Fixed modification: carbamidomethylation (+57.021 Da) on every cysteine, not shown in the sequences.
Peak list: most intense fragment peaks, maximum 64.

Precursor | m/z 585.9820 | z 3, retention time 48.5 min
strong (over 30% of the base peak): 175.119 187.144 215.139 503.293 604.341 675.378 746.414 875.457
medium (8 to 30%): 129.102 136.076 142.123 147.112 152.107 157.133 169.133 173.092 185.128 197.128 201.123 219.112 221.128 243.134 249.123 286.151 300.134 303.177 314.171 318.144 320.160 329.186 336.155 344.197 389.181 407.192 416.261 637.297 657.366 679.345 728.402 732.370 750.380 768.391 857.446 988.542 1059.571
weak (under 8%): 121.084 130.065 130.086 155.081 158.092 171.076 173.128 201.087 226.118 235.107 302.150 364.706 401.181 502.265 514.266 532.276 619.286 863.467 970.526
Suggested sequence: LTFSTFALEAATSLQR (99%)
Modifications: none | Precursor mass error: +2.2 ppm | Intensity explained: 83% | Cleavages seen: 11 of 15 | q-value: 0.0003
What each peak is: 155.081 -> int(AT-H2O), 157.133 -> int(AL-CO), 158.092 -> y1-NH3, 173.092 -> int(AT), 173.128 -> int(SL-CO), 175.119 -> y1, 185.128 -> int(AL), 187.144 -> a2, 197.128 -> b2-H2O, 201.087 -> int(EA), 201.123 -> int(SL), 215.139 -> b2, 219.112 -> int(FA), 221.128 -> int(TF-CO), 235.107 -> int(FS), 243.134 -> int(LE), 249.123 -> int(TF), 286.151 -> y2-NH3, 302.150 -> int(TFA-H2O), 303.177 -> y2, 314.171 -> int(ALE), 318.144 -> int(TFS-H2O), 320.160 -> int(TFA), 329.186 -> y6-H2O++, 336.155 -> int(TFS), 344.197 -> b3-H2O, 364.706 -> y7-H2O++, 407.192 -> int(STFA), 416.261 -> y3, 503.293 -> y4, 532.276 -> b5-H2O, 604.341 -> y5, 657.366 -> y6-H2O, 675.378 -> y6, 679.345 -> b6-H2O, 728.402 -> y7-H2O, 746.414 -> y7, 750.380 -> b7-H2O, 768.391 -> b7, 857.446 -> y8-H2O, 863.467 -> b8-H2O, 875.457 -> y8, 970.526 -> y9-H2O, 988.542 -> y9, 1059.571 -> y10

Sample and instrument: Proteins were digested with trypsin. The instrument was Q Exactive, and the fragmentation method was HCD.